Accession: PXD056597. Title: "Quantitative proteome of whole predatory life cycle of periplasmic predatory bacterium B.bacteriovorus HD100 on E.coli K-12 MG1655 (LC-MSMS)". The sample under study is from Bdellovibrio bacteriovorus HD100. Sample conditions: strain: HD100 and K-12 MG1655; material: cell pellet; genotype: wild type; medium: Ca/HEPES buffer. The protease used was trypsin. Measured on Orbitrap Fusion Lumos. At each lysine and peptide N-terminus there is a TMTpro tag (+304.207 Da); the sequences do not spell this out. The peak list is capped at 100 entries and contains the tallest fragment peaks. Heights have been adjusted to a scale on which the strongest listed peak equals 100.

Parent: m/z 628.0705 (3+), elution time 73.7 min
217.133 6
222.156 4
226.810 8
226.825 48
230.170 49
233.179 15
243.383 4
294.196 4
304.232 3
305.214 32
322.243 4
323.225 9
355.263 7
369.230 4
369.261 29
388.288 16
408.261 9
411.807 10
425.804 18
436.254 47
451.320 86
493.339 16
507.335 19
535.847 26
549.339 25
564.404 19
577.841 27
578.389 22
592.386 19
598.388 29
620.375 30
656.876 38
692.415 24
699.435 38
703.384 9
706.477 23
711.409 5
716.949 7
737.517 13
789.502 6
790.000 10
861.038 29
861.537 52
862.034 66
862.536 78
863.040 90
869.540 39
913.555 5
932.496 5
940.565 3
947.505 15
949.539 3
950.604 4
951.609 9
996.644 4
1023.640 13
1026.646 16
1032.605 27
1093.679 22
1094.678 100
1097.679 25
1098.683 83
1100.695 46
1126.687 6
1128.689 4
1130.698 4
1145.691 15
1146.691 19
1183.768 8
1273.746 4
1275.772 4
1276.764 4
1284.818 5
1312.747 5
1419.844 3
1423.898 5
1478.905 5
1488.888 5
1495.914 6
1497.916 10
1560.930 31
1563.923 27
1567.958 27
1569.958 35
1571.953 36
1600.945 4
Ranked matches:
  KLYGLTFK (confidence 99%)
Modified residues: only the fixed ones
Elemental formula: C72[13C]21H151N13[15N]6O20
Monoisotopic mass: 1881.1909 Da
Share of listed intensity explained: 23%
Bond coverage: 7 of 7
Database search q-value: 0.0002
Neutral mass: 1881.190 Da
Residues the ladder does not order: none
Annotation:
- 451.32: y(1)
- 869.54: y(5)
- 699.44: y(3)
- 305.21: tag ion
- 598.39: y(2)
- 369.26: b(1)(2+)
- 1032.61: y(6)
- 535.85: b(4)(2+)
- 1146.69: y(7) isotope
- 592.39: b(5)(2+)
- 507.34: b(3)(2+)
- 425.80: b(2)(2+)
- 1145.69: y(7)
- 737.52: b(1)
- 1183.77: b(5)
- 1284.82: b(6)
- 996.64: b(3)-NH3